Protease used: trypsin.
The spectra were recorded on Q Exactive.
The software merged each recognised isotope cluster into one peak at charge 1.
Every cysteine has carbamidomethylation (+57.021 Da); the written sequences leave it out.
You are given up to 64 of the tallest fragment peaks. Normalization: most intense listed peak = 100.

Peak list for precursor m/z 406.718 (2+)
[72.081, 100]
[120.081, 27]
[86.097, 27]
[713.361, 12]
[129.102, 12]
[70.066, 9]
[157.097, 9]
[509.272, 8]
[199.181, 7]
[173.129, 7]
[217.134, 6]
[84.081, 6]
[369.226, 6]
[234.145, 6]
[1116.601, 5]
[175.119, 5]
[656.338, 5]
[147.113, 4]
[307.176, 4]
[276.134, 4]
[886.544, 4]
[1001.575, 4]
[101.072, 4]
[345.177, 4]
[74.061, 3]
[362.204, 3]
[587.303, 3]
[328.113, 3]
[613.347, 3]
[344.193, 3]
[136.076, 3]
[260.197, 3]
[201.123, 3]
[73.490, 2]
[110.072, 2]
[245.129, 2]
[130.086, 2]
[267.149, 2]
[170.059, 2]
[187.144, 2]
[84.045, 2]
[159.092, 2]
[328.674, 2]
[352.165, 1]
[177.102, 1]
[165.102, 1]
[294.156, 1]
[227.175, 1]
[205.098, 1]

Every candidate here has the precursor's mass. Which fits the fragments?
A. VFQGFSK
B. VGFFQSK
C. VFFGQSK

B, peptide VGFFQSK. b and y ion matches: 3 for A, 8 for B and 4 for C.

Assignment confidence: 99%
Fragment ions: 72.08 (imm. V), 84.05 (imm. Q-NH3), 84.08 (imm. K-NH3), 101.07 (imm. Q), 120.08 (imm. F), 129.10 (a2), 130.09 (y1-NH3), 147.11 (y1), 157.10 (b2), 177.10 (internal-GF-CO), 205.10 (internal-GF), 234.15 (y2), 276.13 (internal-FQ), 328.67 (y5(2+)), 344.19 (y3-H2O), 345.18 (y3-NH3), 352.17 (internal-GFF), 362.20 (y3), 509.27 (y4), 656.34 (y5), 713.36 (y6)